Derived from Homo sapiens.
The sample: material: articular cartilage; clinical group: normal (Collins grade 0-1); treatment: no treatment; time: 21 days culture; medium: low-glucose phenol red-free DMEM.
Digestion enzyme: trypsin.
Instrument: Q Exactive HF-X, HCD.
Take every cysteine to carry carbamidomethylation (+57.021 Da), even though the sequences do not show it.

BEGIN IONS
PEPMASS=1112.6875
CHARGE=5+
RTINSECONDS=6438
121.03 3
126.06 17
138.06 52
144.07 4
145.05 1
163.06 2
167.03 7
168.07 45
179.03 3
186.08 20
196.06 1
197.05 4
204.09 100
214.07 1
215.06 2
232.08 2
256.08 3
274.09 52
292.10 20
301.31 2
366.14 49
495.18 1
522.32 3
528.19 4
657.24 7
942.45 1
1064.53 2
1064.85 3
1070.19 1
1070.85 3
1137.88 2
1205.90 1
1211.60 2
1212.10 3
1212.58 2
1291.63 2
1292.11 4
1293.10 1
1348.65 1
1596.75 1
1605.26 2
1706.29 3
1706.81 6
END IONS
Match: no peptide assigned